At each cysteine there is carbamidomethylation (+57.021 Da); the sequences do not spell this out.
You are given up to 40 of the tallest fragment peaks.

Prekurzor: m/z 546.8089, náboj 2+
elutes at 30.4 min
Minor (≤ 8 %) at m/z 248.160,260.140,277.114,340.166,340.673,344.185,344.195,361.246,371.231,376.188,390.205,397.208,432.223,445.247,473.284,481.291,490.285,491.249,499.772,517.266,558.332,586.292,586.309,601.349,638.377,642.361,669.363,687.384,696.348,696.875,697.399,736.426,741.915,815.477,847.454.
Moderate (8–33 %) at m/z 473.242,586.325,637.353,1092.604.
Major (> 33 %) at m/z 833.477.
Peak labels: 248.160 (y2 +TK), 361.246 (y3 +I), 490.285 (y4 +E), 637.353 (y5 +F), 736.426 (y6 +V), 833.477 (y7 +P), 481.291 (y8++ +K), 260.140 (b2 +MK), 815.477 (y7-H2O), 340.166 (b3-NH3), 586.309 (b5-NH3), 344.195 (int. PVF), 376.188 (int. VFE), 390.205 (int. FEI), 473.242 (int. PVFE), 491.249 (int. FEIT), 586.325 (int. PVFEI)
Peptide candidates:
1) MKPVFEITK (confidence 99%)
PTMs: none; Elemental formula: C51H85N11O13S; Precursor mass error: -1.5 ppm; Matched intensity: 80%; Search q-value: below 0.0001; Precursor neutral mass: 1091.603 Da; Residues whose order the peaks leave open: T8-K9

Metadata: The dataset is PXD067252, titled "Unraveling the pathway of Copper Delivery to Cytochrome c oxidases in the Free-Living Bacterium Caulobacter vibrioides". The sample material stems from Caulobacter vibrioides NA1000. The study examines how Caulobacter vibrioides delivers copper to its aa3-type and cbb3-type cytochrome c oxidases, including the roles of the FixI ATPase, the PccA chaperone, CtaG and the outer membrane receptor TccA. Label-free proteomics compared whole-cell proteomes of wild type and Cu-trafficking or oxidase mutants, and of cells grown aerobically or microaerobically in PYE medium. Sample conditions: strain: NA1000; material: whole cells. The digesting enzyme was trypsin. Tandem mass spectra were obtained on timsTOF Pro.